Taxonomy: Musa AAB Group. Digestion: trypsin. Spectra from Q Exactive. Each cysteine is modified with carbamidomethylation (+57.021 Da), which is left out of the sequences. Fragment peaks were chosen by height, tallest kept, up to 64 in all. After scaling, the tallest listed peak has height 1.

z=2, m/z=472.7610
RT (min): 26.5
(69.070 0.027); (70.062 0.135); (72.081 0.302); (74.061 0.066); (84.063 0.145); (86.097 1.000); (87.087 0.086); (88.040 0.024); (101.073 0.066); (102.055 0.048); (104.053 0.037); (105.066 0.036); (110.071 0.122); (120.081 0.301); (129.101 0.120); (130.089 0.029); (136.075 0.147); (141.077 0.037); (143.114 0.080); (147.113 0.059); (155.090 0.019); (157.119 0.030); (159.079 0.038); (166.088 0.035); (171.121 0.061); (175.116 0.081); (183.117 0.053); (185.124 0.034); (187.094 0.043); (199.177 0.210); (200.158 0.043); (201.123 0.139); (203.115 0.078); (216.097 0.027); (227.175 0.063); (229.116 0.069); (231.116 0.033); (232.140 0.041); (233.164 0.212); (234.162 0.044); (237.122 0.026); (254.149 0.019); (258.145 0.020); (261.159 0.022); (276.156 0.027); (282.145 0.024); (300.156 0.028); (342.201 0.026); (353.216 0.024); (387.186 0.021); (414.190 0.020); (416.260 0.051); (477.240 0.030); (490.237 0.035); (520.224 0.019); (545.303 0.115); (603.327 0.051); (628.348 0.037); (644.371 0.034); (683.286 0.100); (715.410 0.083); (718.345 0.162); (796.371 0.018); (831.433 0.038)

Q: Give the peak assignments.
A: 86.097 L/I immonium, 88.040 D immonium, 175.116 y1, 199.177 a2, 227.175 b2, 342.201 b3, 490.237 y4, 603.327 y5, 718.345 y6, 831.433 y7

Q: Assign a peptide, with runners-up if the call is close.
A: ILDLNNSR
Est. probability: 99%

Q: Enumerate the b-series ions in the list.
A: b2 and b3.

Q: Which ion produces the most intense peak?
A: The m/z 86.097 peak is L/I immonium, meaning the immonium ion of leucine or isoleucine.